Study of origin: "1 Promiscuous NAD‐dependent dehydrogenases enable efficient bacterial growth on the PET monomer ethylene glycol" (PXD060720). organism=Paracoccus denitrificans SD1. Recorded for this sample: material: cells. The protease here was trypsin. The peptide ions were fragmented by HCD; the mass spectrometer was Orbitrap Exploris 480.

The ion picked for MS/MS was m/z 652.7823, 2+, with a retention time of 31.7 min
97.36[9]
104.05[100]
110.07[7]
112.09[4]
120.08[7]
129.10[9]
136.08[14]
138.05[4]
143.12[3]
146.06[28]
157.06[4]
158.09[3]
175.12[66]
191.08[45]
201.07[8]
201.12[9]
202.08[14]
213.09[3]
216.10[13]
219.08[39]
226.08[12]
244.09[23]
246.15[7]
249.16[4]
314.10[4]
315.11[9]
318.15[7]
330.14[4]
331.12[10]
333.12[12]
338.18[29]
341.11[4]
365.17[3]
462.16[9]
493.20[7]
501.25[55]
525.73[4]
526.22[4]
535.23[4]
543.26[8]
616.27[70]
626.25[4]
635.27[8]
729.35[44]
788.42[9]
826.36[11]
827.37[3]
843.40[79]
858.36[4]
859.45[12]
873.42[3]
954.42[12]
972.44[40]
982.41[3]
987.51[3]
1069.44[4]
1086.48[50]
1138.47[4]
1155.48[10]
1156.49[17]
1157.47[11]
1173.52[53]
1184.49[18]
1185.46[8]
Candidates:
  MSNENLDYYR (prob. 99%)
Elemental formula: C55H81N15O20S | Explained intensity: 76% | Bonds covered: 9 of 9 | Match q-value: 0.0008 | Source protein: Ribonucleoside-diphosphate reductase (Pden_4377, A1BA97) | Neutral mass: 1303.550 Da | Specificity: one end was not made by the enzyme | Order taken from the database: none
Interpreted peaks: immonium M 104.05; immonium R-17 112.09; immonium Y 136.08; y1-17 158.09; y1 175.12; a2 191.08; b2-18 201.07; SN internal 202.08; NE-28 internal 216.10; b2 219.08; NE-18 internal 226.08; NE internal 244.09; b3-18 315.11; SNE internal 331.12; b3 333.12; y2 338.18; b4 462.16; y3 501.25; y8-17^2+ 535.23; y4 616.27; y5 729.35; y6 843.40; y7 972.44; y8 1086.48; y9-17 1156.49; y9 1173.52